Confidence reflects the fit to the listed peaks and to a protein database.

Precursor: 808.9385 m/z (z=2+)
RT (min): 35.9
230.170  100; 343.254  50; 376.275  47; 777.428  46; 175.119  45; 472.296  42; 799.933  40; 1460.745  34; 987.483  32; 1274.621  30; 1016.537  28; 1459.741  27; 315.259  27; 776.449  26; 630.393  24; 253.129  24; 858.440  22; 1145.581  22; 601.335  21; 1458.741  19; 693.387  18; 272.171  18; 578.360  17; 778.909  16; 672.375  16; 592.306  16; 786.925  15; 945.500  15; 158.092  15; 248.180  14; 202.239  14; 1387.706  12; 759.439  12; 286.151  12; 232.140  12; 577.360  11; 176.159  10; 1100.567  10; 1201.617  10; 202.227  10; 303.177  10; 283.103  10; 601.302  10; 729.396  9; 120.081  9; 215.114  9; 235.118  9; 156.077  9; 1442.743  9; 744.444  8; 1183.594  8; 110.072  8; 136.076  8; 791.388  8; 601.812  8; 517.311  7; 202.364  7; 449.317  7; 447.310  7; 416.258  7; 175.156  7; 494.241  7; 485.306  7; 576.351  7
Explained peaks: 175.12 (y1), 232.14 (y2), 303.18 (y3), 416.26 (y4), 517.31 (y5), 630.39 (y6), 759.44 (y7), 945.50 (y9), 1016.54 (y10), 1145.58 (y11), 1274.62 (y12), 343.25 (b1), 472.30 (b2), 601.34 (b3), 672.38 (b4), 729.40 (b5), 858.44 (b6), 987.48 (b7), 1100.57 (b8), 1201.62 (b9), 158.09 (y1-NH3), 215.11 (y2-NH3), 286.15 (y3-NH3), 1183.59 (b9-H2O), 315.26 (a1), 799.93 (prec-H2O++), 230.17 (tag ion)
Best candidate: [TMT6plex]-LEEAGEEITLAGR
Assignment confidence: very high
Theoretical neutral mass: 1615.8620 Da
Intensity explained: 54%
Backbone bonds with an ion: 12 of 12
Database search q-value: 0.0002

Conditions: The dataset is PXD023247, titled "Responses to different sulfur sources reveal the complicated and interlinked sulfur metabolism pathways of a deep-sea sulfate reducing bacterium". The sample under study is from Oceanidesulfovibrio marinus. Experimental condition: run type: fraction series; strain: CS1; material: cells. The sample was digested using trypsin. Note that the data were acquired on Q Exactive Plus with HCD fragmentation.